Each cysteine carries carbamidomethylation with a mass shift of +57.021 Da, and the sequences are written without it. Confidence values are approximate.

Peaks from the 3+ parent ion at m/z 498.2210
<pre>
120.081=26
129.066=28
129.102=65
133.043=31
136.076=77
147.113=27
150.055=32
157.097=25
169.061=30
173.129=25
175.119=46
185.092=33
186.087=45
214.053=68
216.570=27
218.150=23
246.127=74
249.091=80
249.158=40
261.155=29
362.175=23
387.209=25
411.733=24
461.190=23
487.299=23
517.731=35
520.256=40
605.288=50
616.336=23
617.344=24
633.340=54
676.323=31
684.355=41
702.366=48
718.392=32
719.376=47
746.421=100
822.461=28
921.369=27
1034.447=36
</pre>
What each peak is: 175.12 is y1 +R, 921.37 is y7, 461.19 is y7²⁺, 1034.45 is y8 +L, 517.73 is y8²⁺, 186.09 is b2 +GQ, 169.06 is b2-NH3, 133.04 is imm(C(cam)), 136.08 is imm(Y)
Ranking: {"GQCILDDDHTYR": "90%"}
Modified residues: only the fixed ones | Elemental formula: C61H93N19O23S | Monoisotopic mass: 1491.6412 Da | Matched intensity: 22% | Backbone bonds with an ion: 4 of 11 | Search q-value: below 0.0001 | Stretches of unproven order: G1-Q2, C3-I4, D6-Y11
Likely co-fragmented peptide: TM(ox)IICVNK, 2+, precursor 497.76. Ions: 147.11 is y1, 249.09 is b2, 261.16 is y2, 362.18 is b3, 520.26 is y4, 633.34 is y5, 746.42 is y6

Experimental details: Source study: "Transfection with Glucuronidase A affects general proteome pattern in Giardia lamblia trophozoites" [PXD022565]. The material is from Giardia duodenalis assemblage B. Experimental condition: strain: WBC6; material: trophozoites; genotype: wild type (untransfected); medium: modified TYI-S-33. For digestion, trypsin was used. The mass spectrometer used was Q Exactive HF, with HCD as the fragmentation method.